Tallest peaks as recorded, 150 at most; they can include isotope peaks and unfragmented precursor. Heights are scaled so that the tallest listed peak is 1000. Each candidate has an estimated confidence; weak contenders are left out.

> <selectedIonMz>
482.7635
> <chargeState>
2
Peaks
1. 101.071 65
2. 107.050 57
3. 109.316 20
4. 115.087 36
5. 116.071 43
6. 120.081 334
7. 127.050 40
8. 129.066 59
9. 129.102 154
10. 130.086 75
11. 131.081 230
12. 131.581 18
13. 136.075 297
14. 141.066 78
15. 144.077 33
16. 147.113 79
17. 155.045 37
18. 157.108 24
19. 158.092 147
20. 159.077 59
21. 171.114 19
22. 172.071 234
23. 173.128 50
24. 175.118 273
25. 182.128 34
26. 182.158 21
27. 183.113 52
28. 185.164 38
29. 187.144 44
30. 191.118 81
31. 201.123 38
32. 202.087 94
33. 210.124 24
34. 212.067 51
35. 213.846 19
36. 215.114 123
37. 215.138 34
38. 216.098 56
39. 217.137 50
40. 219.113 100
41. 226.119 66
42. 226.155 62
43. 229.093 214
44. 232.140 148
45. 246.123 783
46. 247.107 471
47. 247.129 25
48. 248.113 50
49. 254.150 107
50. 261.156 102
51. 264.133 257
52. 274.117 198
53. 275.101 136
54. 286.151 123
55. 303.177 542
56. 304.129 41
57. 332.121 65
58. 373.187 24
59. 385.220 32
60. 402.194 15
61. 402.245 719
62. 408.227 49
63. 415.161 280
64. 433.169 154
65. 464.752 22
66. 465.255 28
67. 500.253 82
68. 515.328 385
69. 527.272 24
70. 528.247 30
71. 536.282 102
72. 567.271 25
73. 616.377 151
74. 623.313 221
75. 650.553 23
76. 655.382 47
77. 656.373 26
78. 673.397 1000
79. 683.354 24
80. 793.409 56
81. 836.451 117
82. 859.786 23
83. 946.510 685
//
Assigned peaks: a1 101.071, int. AG 129.066, int. GT-CO 131.081, imm(Y) 136.075, int. GT-H2O 141.066, y1-H2O 157.108, y1-NH3 158.092, int. GT 159.077, int. VA 171.114, y1 175.118, int. TL-CO 187.144, y2-NH3 215.114, int. TL 215.138, y2 232.140, a2 264.133, b2-H2O 274.117, b2-NH3 275.101, y3-NH3 286.151, y3 303.177, b3-NH3 332.121, y4-NH3 385.220, y4 402.245, b4-NH3 433.169, y5 515.328, y6 616.377, y7-H2O 655.382, y7-NH3 656.373, y7 673.397
Peptide: QYGTLVAGR
Certainty: secure
Error: -1.4 ppm | Backbone bonds with an ion: 7 of 8 | Residues whose order the peaks leave open: Q1-Y2

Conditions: Proteolytic enzyme: trypsin. Instrument of acquisition: Q Exactive. The peak lists were processed by MaxQuant, which moves fragments of known charge to their 1+ m/z.